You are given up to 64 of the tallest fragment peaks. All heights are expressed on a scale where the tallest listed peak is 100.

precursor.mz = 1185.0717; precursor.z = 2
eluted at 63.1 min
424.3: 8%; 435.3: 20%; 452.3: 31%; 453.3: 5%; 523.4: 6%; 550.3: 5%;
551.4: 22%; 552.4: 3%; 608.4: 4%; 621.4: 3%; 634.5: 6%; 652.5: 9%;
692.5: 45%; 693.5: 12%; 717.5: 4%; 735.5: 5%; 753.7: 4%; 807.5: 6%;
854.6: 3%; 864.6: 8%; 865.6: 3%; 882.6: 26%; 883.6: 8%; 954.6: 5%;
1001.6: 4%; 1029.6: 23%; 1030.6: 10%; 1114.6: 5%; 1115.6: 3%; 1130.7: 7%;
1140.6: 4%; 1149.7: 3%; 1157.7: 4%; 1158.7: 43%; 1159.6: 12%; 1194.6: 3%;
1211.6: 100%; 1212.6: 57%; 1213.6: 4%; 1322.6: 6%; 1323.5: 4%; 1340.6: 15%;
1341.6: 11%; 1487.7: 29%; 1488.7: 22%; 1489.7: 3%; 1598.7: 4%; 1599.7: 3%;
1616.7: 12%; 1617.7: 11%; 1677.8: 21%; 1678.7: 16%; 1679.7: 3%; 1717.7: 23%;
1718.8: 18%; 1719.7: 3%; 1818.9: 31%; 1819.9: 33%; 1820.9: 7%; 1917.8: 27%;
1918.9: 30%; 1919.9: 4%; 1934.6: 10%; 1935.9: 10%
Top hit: [+304.2054]-FVTTEFEPC[+57.0215]FDAADFIR (confidence 0.99)
Modified residues: an iTRAQ 8-plex tag on the N-terminus and carbamidomethylation on C9; Molecular formula: C102[13C]7H157N24[15N]O32S; Calculated monoisotopic mass: 2368.1352 Da; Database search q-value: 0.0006; Residues the ladder does not order: F15-R17
Fragment annotation: 424.3: a1 | 435.3: y3 | 452.3: b1 | 453.3: b1 isotope | 523.4: a2 | 550.3: y4 | 551.4: b2 | 552.4: b2 isotope | 621.4: y5 | 634.5: b3-H2O | 652.5: b3 | 692.5: y6 | 693.5: y6 isotope | 735.5: b4-H2O | 753.7: b4 | 807.5: y7 | 854.6: a5 | 864.6: b5-H2O | 865.6: b5-H2O isotope | 882.6: b5 | 883.6: b5 isotope | 954.6: y8 | 1001.6: a6 | 1029.6: b6 | 1030.6: b6 isotope | 1114.6: y9 | 1115.6: y9 isotope | 1130.7: a7 | 1140.6: b7-H2O | 1158.7: b7 | 1159.6: b7 isotope | 1194.6: y10-NH3 | 1211.6: y10 | 1212.6: y10 isotope | 1322.6: y11-H2O | 1340.6: y11 | 1341.6: y11 isotope | 1487.7: y12 | 1488.7: y12 isotope | 1598.7: y13-H2O | 1616.7: y13 | 1617.7: y13 isotope | 1677.8: b11 | 1678.7: b11 isotope | 1717.7: y14 | 1718.8: y14 isotope | 1818.9: y15 | 1917.8: y16 | 1918.9: y16 isotope

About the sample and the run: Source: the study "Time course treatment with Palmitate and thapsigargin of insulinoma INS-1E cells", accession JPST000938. Sampled organism(s): Rattus rattus. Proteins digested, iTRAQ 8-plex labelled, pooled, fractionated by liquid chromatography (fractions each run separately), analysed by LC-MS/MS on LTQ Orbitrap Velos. Digestion: trypsin. Instrument: LTQ Orbitrap Velos; fragmentation: CID. Fragment m/z values are accurate only to about 0.5.